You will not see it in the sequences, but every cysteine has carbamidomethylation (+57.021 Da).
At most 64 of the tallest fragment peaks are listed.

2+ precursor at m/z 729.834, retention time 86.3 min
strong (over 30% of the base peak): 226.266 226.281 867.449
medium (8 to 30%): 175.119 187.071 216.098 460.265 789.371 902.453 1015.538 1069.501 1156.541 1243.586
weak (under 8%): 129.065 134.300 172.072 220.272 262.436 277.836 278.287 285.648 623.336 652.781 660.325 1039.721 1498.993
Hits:
1. TNSSSDPFYWVR - 99%
Mods: none
Formula: C66H91N17O21
Share of listed intensity explained: 47%
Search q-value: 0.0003
Organism: Chlamydomonas reinhardtii
Residues whose order the peaks leave open: T1-N2, S5-D6, P7-F8, W10-V11
Identified fragments: y1 (175.119), b2 (216.098), y3 (460.265), y4 (623.336), y6 (867.449), y8 (1069.501), y9 (1156.541), y10 (1243.586)

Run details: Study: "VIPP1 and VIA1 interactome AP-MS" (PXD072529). The study covers Synechocystis sp. PCC 6803 and Chlamydomonas reinhardtii. Experimental condition: extract: co-immunoprecipitation eluate, in-gel trypsin digest. Cleavage enzyme: trypsin. Fragment ions were generated by HCD.